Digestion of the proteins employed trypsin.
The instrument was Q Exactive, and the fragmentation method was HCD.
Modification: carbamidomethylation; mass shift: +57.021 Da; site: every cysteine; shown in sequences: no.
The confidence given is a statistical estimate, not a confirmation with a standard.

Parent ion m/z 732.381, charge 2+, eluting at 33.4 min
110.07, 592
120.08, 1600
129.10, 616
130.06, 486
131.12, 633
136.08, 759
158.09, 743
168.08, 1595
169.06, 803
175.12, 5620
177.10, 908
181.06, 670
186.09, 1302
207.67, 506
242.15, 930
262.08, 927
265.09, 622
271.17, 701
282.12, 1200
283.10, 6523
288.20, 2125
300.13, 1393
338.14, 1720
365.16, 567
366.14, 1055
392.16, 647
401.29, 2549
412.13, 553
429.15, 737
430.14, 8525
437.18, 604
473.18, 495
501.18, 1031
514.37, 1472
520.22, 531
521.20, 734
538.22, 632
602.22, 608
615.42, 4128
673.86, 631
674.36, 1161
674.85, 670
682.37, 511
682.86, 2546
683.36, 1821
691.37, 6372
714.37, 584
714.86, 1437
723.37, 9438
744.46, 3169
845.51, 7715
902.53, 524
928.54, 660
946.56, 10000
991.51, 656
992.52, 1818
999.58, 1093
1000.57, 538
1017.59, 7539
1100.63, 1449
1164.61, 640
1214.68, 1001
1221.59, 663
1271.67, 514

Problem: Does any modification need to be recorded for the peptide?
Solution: Modified: yes (oxidation on M4).

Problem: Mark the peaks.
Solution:
- 175.12: y1 +R
- 288.20: y2 +I
- 401.29: y3 +L
- 514.37: y4 +L
- 615.42: y5 +T
- 744.46: y6 +E
- 845.51: y7 +T
- 946.56: y8 +T
- 1017.59: y9 +A
- 186.09: b2 +QG
- 300.13: b3 +N
- 271.17: y2-NH3
- 928.54: y8-H2O
- 999.58: y9-H2O
- 1000.57: y9-NH3
- 1100.63: y10-CH4SO
- 168.08: b2-H2O
- 169.06: b2-NH3
- 282.12: b3-H2O
- 283.10: b3-NH3
- 429.15: b4-H2O
- 430.14: b4-NH3
- 501.18: b5-NH3
- 602.22: b6-NH3
- 158.09: a2
- 723.37: prec-H2O++
- 262.08: int(NM(+15.99))

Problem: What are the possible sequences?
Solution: QGNM(+15.99)ATTETLLIR (99%)

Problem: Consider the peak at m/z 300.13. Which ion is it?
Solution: The peak at m/z 300.13 comes from b3, that is, the first 3 residues (QGN), charge 1+.

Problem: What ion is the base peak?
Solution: The ion at m/z 946.56 is y8, corresponding to the last 8 residues (TTETLLIR), charge 1+.

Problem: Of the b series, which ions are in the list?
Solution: b2 and b3.